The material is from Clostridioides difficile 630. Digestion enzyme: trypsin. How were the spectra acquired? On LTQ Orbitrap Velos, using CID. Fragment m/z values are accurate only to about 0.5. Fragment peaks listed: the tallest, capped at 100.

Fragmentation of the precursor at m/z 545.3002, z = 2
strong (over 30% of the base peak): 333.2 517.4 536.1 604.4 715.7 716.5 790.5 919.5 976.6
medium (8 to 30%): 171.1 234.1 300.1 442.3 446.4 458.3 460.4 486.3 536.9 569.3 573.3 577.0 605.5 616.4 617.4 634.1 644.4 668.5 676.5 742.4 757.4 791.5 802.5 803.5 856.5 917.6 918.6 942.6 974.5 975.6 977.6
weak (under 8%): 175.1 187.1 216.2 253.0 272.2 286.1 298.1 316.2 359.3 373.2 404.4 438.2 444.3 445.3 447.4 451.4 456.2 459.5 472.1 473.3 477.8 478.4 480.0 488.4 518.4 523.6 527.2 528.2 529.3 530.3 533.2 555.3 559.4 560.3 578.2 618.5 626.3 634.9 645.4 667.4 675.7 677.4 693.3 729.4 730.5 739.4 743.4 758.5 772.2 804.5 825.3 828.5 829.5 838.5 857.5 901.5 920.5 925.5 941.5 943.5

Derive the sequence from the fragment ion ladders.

Precursor record: m/z 545.3002 | charge 2+ | neutral mass 1088.586 Da.

From the C-terminus, the y series, with water plus one proton (19.018) as its origin:
y2 234.1: +215.1 = a gap that may be K/Q + S, or N + T (this step gives no order)
y3 333.2: +99.1 = V
y4 446.4: +113.2 = L/I
y5 517.4: +71.0 = A
y6 604.4: +87.0 = S
y7 790.5: +186.1 = W
y8 919.5: +129.0 = E
y9 976.6: +57.1 = G
Spacing between the final y ion and MH+: 113.0 = L/I

The b series is read from the N-terminus and starts from a proton (1.007):
b2 171.1: +170.1 = a gap that may be A + V, or G + L/I (this step gives no order)
b3 300.1: +129.0 = E
b4 486.3: +186.2 = W
b5 573.3: +87.0 = S
b6 644.4: +71.1 = A
b7 757.4: +113.0 = L/I
b8 856.5: +99.1 = V
b9 943.5: +87.0 = S
Final b -> MH+ less water: 128.1 = K/Q

Peptide match LGEWSAIVSK; calc. mass 1088.587 Da. The ladders do not distinguish L from I or K from Q.

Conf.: 0.99
Fragment annotation: b(2) = 171.1; y(2)-H2O = 216.2; y(2) = 234.1; a(3) = 272.2; b(3) = 300.1; y(3)-NH3 = 316.2; y(3) = 333.2; y(4) = 446.4; y(4) isotope = 447.4; a(4) = 458.3; y(8)++ = 460.4; b(4) = 486.3; y(5) = 517.4; y(5) isotope = 518.4; parent-H2O++ = 536.1; b(5)-H2O = 555.3; b(5) = 573.3; y(6) = 604.4; y(6) isotope = 605.5; b(6)-H2O = 626.3; b(6) = 644.4; b(6) isotope = 645.4; a(7) = 729.4; b(7)-H2O = 739.4; b(7) = 757.4; b(7) isotope = 758.5; y(7) = 790.5; y(7) isotope = 791.5; a(8) = 828.5; b(8)-H2O = 838.5; b(8) = 856.5; b(8) isotope = 857.5; y(8)-H2O = 901.5; y(8) = 919.5; y(8) isotope = 920.5; b(9)-H2O = 925.5; b(9) = 943.5; y(9) = 976.6; y(9) isotope = 977.6